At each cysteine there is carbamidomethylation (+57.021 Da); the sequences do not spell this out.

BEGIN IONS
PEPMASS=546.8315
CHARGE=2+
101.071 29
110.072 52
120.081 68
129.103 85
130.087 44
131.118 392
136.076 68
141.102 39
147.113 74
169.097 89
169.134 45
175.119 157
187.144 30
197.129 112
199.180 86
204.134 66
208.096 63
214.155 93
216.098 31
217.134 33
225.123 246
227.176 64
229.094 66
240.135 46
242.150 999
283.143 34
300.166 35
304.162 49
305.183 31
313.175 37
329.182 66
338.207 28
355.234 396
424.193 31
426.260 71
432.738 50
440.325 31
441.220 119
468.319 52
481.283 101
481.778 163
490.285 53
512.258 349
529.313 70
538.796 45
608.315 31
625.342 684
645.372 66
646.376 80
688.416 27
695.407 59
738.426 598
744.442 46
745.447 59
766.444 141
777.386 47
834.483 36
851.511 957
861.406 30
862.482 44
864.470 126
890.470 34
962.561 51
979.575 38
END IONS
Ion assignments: 101.07 [Imm-Q], 110.07 [Imm-H], 175.12 [y1], 199.18 [LI-CO internal], 214.16 [a2], 225.12 [b2-NH3], 227.18 [LI internal], 242.15 [b2], 304.16 [y2], 313.18 [y5++], 338.21 [b3-NH3], 355.23 [b3], 424.19 [y3-NH3], 426.26 [y7++], 440.33 [a4], 441.22 [y3], 468.32 [b4], 481.28 [y8-H2O++], 481.78 [y8-NH3++], 490.29 [y8++], 512.26 [y4], 608.32 [y5-NH3], 625.34 [y5], 738.43 [y6], 834.48 [y7-NH3], 851.51 [y7], 979.58 [y8]
Candidate: LQLIIAHER - confident, 99%
Chemical formula: C49H85N15O13
Theoretical neutral mass: 1091.6451 Da
Cleavages seen: 8 of 8
Protein match: Cell division topological specificity factor (minE, Q2SY86)
Position in protein: 22-30
Stretches of unproven order: none

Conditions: Organisms in this study: Homo sapiens and Burkholderia thailandensis. Recorded for this sample: extract: total lysate (input); fraction: gel band 10. Cleaved with trypsin. The data come from Q Exactive.